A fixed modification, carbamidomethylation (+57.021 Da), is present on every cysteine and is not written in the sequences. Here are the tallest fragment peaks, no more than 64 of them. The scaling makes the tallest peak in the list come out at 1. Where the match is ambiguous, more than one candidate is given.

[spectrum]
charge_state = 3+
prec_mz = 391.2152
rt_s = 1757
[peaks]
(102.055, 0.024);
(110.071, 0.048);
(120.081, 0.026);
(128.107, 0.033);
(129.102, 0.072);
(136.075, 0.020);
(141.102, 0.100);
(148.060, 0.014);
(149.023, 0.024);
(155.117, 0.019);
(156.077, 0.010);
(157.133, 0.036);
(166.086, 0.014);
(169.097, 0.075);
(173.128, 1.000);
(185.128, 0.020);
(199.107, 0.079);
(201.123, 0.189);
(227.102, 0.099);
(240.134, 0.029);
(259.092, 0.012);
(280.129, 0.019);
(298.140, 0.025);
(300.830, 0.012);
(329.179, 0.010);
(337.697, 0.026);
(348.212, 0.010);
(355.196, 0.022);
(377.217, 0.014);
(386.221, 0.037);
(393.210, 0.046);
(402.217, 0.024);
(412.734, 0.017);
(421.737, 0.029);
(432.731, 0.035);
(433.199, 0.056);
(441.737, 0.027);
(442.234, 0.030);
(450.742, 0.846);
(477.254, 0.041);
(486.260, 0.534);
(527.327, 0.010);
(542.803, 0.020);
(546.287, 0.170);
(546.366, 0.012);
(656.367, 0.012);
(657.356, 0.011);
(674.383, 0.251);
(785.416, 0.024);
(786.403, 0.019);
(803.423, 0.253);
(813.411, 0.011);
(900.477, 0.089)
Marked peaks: 148.060 y1, 433.199 y3, 546.287 y4, 674.383 y5, 337.697 y5++, 803.423 y6, 402.217 y6++, 900.477 y7, 450.742 y7++, 300.830 y7+++, 486.260 y8++, 542.803 y9++, 201.123 b2, 259.092 y2-H2O, 656.367 y5-H2O, 657.356 y5-NH3, 329.179 y5-NH3++, 785.416 y6-H2O, 786.403 y6-NH3, 393.210 y6-H2O++, 441.737 y7-H2O++, 477.254 y8-H2O++, 173.128 a2, 141.102 int(AP-CO), 157.133 int(LA-CO), 169.097 int(AP), 185.128 int(LA), 199.107 int(PE-CO), 227.102 int(PE), 280.129 int(APE-H2O), 298.140 int(APE), 355.196 int(PEK), 527.327 int(EKLR), 102.055 immonium E
Sequence: SLAPEKLREE
Estimated probability: 99%
Competing matches: -
Mods: none | Formula: C50H86N14O18 | Theoretical neutral mass: 1170.6245 Da | Precursor mass error: -0.6 ppm | Share of listed intensity explained: 90% | Cleavages seen: 8 of 9 | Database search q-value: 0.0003 | Source protein: Membrane-bound acylglycerophosphatidylinositol O-acyltransferase MBOAT7 (MBOAT7, Q96N66) | Position in protein: 463-472 | Termini: one end was not made by the enzyme

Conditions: The biological material was derived from Homo sapiens. Experimental condition: material: prefrontal cortex, sarkosyl-insoluble filament extract; clinical group: FTLD-TDP type C; extract: sarkosyl-insoluble, chymotrypsin digest; fraction: 1. Digested with chymotrypsin. The instrument was Q Exactive Plus, and the fragmentation method was HCD.